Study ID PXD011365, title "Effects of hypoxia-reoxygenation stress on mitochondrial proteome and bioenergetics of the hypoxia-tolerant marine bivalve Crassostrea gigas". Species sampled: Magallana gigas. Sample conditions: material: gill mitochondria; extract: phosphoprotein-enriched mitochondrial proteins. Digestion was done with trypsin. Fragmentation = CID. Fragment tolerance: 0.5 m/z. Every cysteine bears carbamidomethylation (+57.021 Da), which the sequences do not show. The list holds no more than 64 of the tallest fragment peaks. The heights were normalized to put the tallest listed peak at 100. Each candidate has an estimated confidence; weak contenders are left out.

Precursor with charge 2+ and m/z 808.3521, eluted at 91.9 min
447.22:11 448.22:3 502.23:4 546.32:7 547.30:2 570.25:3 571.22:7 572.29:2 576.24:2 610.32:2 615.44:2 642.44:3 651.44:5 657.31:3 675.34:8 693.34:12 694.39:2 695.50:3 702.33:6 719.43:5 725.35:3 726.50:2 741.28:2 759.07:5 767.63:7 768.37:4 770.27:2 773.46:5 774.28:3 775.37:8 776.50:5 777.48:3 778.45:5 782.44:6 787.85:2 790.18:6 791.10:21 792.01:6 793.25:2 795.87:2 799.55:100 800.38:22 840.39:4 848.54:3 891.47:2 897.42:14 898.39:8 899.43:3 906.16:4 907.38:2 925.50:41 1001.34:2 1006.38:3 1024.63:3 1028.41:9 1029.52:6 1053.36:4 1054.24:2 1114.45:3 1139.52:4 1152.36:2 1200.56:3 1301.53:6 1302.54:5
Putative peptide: QWTGDMGFM(ox)VGTNR
Confidence in the match: 0.99
Competing matches: nothing close
Modifications: oxidation on M9; Formula: C68H102N20O22S2; Calculated mass: 1614.6919 Da; Precursor mass error: -1.4 ppm; Share of listed intensity explained: 50%; Cleavages seen: 8 of 13; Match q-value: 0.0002; Protein: Mammalian ependymin-related protein 1 (A0A8W8LRI1); Location: 28-41; Species: Magallana gigas; Measured neutral mass: 1614.690 Da; Order not shown by the fragments: Q1-W2, G4-D5, G11-R14
Peaks accounted for:
- 447.22: y4
- 546.32: y5
- 693.34: y6
- 840.39: y7
- 897.42: y8
- 1028.41: y9
- 1200.56: y11
- 1301.53: y12
- 675.34: y6-18
- 570.25: b5-18
- 571.22: b5-17
- 702.33: b6-17
- 1053.36: b9-17
- 1152.36: b10-17
- 799.55: parent-18^2
- 448.22: y4 M+1
- 547.30: y5 M+1
- 694.39: y6 M+1
- 898.39: y8 M+1
- 1029.52: y9 M+1
- 1054.24: b9-17 M+1
- 1302.54: y12 M+1